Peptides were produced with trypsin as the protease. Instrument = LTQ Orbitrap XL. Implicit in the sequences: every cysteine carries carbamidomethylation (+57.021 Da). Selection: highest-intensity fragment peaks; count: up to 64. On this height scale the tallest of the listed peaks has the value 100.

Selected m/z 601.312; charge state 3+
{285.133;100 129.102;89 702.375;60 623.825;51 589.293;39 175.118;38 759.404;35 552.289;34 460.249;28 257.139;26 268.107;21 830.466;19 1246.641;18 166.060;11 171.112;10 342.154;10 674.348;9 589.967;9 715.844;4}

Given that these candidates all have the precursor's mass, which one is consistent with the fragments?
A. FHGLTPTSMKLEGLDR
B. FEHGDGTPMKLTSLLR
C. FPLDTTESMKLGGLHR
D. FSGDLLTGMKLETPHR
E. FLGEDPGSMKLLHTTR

Selected: A, FHGLTPTSMKLEGLDR. b and y ions with a match: 11 for A, 1 for B, 1 for C, 1 for D and 1 for E.

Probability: 0.99
Annotated peaks: {"b2": 285.133, "y6": 702.375, "y11(2+)": 623.825, "y5": 589.293, "y1": 175.118, "y14(2+)": 759.404, "y15(3+)": 552.289, "y4": 460.249, "a2": 257.139, "y7": 830.466, "y11": 1246.641, "GL internal": 171.112, "b3": 342.154, "y12(2+)": 674.348}